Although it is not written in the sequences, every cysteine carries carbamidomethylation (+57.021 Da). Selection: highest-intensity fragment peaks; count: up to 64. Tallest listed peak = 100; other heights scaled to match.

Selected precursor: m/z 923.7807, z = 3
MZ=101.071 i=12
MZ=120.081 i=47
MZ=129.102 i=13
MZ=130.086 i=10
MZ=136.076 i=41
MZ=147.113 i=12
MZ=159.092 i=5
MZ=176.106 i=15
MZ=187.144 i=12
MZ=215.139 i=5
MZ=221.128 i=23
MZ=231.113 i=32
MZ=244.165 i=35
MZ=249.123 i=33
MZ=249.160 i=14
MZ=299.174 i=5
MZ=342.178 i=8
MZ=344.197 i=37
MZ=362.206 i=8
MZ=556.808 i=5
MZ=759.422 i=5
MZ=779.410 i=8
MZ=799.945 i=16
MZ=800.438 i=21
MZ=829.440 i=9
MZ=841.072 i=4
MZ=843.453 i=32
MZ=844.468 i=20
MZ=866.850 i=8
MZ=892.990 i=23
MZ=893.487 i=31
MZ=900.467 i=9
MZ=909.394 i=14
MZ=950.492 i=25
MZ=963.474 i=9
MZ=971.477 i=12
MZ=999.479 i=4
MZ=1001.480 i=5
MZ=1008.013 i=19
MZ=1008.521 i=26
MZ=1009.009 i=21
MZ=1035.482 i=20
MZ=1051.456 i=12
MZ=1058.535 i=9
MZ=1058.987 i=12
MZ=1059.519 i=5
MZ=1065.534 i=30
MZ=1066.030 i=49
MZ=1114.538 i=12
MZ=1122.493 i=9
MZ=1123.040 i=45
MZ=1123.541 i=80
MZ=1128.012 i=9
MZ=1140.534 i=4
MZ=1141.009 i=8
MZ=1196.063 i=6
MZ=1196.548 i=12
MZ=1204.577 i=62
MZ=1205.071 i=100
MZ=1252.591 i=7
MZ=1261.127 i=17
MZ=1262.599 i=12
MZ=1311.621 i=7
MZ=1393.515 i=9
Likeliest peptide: FTIYDDDDVSPFLEGLEERPQRK [firm]
Mods: none | Molecular formula: C123H185N31O42 | Theoretical neutral mass: 2768.3293 Da | Mass error: -3.3 ppm | Intensity explained: 71% | Bonds covered: 12 of 22 | Taxon: Homo sapiens | Observed mass: 2768.320 Da | Residues whose order the peaks leave open: P11-E14, G15-R22
Assignments:
mz,ion
1205.071,y20++ iso1
1123.541,y19++ iso1
1204.577,y20++
1066.030,y18++ iso1
120.081,Imm-F
1123.040,y19++
136.076,Imm-Y
344.197,b3-H2O
249.123,b2
231.113,b2-H2O
843.453,y14++
893.487,y15++ iso1
1065.534,y18++
1008.521,y17++ iso1
950.492,y16++
892.990,y15++
221.128,a2
1008.013,y17++
1261.127,y21++
799.945,y13++
129.102,y1-H2O
147.113,y1
187.144,int. TI-CO
101.071,Imm-Q
1114.538,y19-NH3++
130.086,y1-NH3
362.206,b3
1252.591,y21-NH3++
1311.621,y22++
1196.063,y20-NH3++
215.139,int. TI
556.808,y9++

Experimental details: Sampled organism(s): Homo sapiens. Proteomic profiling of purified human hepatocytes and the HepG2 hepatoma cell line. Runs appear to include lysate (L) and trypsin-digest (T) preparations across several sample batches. Conditions of this sample: method: Q Exactive, LC-MS/MS. These are HCD spectra.